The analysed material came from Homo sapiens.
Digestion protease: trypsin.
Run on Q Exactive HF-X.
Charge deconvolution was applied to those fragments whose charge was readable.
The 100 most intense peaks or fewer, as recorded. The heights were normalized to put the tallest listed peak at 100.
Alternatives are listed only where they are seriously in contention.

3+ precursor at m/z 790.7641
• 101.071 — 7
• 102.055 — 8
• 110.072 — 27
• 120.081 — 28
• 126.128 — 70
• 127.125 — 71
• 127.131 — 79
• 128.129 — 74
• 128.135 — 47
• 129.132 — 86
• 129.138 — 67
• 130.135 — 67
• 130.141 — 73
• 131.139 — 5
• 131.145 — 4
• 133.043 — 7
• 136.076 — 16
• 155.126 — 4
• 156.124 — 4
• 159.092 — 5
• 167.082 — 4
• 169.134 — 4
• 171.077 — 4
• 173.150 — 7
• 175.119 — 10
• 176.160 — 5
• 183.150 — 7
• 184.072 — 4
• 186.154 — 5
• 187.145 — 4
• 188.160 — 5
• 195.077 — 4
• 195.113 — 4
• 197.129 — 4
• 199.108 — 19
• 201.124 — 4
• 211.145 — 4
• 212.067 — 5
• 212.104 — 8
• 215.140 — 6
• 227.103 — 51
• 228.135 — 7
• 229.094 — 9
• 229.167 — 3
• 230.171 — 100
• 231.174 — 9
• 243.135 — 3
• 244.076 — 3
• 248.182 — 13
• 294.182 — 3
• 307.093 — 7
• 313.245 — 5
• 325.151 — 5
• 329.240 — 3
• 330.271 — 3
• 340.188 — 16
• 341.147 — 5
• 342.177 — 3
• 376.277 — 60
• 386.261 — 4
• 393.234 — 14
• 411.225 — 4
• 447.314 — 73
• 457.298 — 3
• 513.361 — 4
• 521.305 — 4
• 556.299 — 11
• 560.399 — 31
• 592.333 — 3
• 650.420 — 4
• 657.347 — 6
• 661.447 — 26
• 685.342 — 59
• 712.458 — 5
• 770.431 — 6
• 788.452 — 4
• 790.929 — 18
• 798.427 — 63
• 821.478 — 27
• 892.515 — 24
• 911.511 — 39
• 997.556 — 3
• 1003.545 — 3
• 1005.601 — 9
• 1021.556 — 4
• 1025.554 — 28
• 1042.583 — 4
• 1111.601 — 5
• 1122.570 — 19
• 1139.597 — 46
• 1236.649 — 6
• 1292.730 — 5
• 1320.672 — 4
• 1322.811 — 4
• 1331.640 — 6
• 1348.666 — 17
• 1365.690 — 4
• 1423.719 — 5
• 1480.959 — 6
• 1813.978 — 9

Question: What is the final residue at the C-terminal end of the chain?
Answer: The residue is lysine (K).

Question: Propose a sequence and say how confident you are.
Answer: [+229.1629]-YYEILNNPELAC[+57.0215]TLAK[+229.1629], probability 0.99

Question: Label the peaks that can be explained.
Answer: 230.171: tag ion, 129.132: tag reporter, 127.131: tag reporter, 128.129: tag reporter, 130.141: tag reporter, 447.314: y2, 127.125: tag reporter, 126.128: tag reporter, 130.135: tag reporter, 129.138: tag reporter, 798.427: b4, 376.277: y1, 685.342: b3, 227.103: int. PE, 128.135: tag reporter, 1139.597: b7, 911.511: b5, 560.399: y3, 1025.554: b6, 821.478: y5, 661.447: y4, 892.515: y6, 1122.570: b7-NH3, 199.108: int. PE-CO, 1348.666: b9-NH3, 340.188: int. PEL, 136.076: immonium Y, 393.234: b1, 556.299: b2, 1005.601: y7, 231.174: tag ion M+1, 229.094: int. NN, 212.104: int. NP, 102.055: immonium E, 133.043: immonium C(cam), 228.135: int. LN, 770.431: a4, 657.347: a3, 1236.649: b8, 215.140: int. TL, 1111.601: a7, 341.147: int. NPE, 131.139: tag reporter, 187.145: int. TL-CO, 1365.690: b9, 131.145: tag reporter, 197.129: int. TL-H2O, 411.225: int. PELA, 342.177: int. LNN, 997.556: a6, 243.135: int. EI